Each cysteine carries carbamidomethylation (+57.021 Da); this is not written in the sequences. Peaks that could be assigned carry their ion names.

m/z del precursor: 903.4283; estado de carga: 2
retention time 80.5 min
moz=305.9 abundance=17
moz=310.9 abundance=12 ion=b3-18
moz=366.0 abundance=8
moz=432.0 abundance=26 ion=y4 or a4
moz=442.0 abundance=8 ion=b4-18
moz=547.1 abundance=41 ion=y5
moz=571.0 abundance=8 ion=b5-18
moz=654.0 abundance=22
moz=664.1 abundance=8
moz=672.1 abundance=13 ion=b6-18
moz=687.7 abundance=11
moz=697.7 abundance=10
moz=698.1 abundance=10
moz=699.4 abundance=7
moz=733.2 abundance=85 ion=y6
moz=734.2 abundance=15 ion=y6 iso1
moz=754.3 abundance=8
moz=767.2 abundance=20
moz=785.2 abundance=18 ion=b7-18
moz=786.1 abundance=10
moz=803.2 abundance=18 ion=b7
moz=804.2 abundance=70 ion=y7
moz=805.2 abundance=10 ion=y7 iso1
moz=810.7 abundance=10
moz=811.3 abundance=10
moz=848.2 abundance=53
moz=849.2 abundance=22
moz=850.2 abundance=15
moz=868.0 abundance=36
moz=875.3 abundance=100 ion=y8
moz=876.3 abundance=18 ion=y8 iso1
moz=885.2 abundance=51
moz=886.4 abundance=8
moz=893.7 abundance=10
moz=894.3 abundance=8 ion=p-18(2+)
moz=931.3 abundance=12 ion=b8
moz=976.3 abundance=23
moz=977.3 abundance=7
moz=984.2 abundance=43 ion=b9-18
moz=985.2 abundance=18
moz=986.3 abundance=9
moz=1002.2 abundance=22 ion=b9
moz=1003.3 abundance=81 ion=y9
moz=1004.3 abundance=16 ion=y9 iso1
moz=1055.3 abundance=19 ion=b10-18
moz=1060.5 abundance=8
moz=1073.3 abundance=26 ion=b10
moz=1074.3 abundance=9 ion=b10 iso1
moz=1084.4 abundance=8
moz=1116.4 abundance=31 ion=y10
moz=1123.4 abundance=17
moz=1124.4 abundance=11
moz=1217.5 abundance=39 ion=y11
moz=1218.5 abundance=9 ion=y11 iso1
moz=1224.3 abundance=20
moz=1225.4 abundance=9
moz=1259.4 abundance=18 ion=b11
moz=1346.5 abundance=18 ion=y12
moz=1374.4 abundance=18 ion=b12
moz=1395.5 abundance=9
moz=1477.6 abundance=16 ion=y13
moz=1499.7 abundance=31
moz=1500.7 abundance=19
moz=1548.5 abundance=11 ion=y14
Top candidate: EQAMETLQAAWDSGIR (99%)
Modified residues: none; Mass error: +0.4 ppm; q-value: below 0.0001; Order not shown by the fragments: E1-Q2, S13-R16

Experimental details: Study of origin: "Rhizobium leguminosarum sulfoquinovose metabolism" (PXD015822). The sample derives from Rhizobium cf. leguminosarum. Conditions of this sample: material: whole cell lysate; treatment: sulfoquinovose. Proteins were cut into peptides with trypsin. The instrument was LTQ Orbitrap Elite, and the fragmentation method was CID. Fragments were measured at unit resolution, so match them within 0.5 m/z.